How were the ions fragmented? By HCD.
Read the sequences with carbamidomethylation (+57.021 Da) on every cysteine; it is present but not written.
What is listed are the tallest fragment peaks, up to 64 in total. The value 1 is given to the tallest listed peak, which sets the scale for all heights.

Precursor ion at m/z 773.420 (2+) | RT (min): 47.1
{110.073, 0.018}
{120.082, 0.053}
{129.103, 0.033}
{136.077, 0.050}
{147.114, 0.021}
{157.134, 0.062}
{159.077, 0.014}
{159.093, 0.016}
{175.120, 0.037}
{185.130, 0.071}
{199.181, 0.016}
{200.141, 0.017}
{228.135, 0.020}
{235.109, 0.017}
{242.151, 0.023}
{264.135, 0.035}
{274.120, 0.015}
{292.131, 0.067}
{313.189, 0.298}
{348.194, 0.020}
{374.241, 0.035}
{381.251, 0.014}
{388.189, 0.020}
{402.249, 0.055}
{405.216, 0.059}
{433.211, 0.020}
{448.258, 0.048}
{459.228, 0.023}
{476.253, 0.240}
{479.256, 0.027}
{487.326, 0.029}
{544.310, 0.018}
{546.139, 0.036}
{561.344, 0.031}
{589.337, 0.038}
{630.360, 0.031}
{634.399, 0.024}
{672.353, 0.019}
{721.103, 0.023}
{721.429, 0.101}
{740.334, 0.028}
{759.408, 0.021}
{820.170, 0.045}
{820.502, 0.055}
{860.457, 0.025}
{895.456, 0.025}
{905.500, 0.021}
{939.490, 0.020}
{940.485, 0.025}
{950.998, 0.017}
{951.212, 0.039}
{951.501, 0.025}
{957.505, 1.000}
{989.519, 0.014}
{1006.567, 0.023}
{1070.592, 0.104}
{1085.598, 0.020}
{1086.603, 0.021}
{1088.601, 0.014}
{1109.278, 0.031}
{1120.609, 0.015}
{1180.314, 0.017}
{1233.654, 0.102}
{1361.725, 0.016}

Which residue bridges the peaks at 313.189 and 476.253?
Taking the difference yields 163.064, in agreement with tyrosine (Y), residue mass 163.063.

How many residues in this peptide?
Its length is 13 residues.

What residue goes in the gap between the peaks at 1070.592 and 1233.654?
Difference 163.062, in line with tyrosine (Y) (residue mass 163.063).

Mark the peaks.
175.120 [y1]; 402.249 [y3]; 630.360 [y5]; 759.408 [y6]; 860.457 [y7]; 957.505 [y8]; 479.256 [y8^2]; 1070.592 [y9]; 1233.654 [y10]; 1361.725 [y11]; 185.130 [b2]; 313.189 [b3]; 476.253 [b4]; 589.337 [b5]; 939.490 [y8-H2O]; 940.485 [y8-NH3]; 672.353 [y11-H2O^2]; 459.228 [b4-NH3]; 157.134 [a2]; 448.258 [a4]; 561.344 [a5]; 200.141 [internal QV-CO]; 228.135 [internal QV]; 242.151 [internal IQ]; 264.135 [internal QY-CO]; 292.131 [internal QY]; 405.216 [internal IQY]; 136.077 [immonium Y]

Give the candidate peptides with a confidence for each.
AIQYIPTELDQVR
Match confidence: near certain, 99%

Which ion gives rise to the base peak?
It is y8 at m/z 957.505: the last 8 residues (PTELDQVR), charge 1+.